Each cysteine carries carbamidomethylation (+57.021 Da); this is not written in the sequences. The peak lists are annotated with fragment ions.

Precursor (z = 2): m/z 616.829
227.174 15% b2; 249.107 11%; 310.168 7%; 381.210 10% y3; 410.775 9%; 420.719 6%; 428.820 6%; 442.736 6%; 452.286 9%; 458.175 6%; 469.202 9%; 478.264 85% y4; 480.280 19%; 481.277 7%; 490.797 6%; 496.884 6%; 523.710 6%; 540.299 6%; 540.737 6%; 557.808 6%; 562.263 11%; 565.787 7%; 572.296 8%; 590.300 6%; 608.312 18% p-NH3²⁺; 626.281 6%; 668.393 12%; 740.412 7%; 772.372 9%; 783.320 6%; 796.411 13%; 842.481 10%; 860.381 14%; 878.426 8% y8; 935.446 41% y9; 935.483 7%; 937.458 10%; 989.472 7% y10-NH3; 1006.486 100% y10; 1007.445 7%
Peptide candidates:
1) LIAGGDVEPAYK (90%)
Modified residues: none; Calculated mass: 1231.6449 Da; Share of listed intensity explained: 52%; Cleavages seen: 5 of 11; Observed mass: 1231.643 Da; Order taken from the database: G5-E8, A10-K12

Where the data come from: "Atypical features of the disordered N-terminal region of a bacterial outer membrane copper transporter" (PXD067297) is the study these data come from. The sample analysed here came from Caulobacter vibrioides NA1000. Sample details: strain: NA1000; medium: PYE. Peptides were generated by digestion with trypsin. MS/MS acquired on timsTOF Pro.